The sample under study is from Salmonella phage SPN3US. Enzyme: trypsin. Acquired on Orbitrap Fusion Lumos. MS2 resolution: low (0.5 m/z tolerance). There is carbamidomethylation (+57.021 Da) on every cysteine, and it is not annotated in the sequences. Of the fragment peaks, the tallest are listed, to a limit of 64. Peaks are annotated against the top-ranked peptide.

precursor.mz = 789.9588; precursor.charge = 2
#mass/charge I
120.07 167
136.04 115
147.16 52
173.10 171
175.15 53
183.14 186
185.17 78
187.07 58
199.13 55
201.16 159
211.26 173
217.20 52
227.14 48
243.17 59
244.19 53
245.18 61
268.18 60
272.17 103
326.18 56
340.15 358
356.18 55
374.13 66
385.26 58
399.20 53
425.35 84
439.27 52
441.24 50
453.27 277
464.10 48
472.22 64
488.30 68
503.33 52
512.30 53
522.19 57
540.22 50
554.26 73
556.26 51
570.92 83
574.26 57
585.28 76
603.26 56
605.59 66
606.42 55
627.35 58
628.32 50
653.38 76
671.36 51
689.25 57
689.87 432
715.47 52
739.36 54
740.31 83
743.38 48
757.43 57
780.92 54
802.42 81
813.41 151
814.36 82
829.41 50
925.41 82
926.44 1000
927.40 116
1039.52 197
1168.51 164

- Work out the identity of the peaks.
  175.15 -> y1, 488.30 -> y4, 603.26 -> y5, 829.41 -> y7, 926.44 -> y8, 1039.52 -> y9, 1168.51 -> y10, 689.87 -> y12²⁺, 740.31 -> y13²⁺, 201.16 -> b2, 540.22 -> b5, 653.38 -> b6, 399.20 -> y3-H2O, 183.14 -> b2-H2O, 522.19 -> b5-H2O, 173.10 -> a2, 512.30 -> a5, 780.92 -> precursor-H2O²⁺, 927.40 -> y8+i

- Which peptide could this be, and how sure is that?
  VTPLELPLLDALER (near certain)

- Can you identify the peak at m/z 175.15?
  The signal at m/z 175.15 corresponds to y1, namely the last residue (R), charge 1+.

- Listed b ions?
  b2, b5 and b6.

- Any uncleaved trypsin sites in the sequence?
  None.

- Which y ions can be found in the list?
  y1, y4, y5, y7, y8, y9, y10, y12 and y13.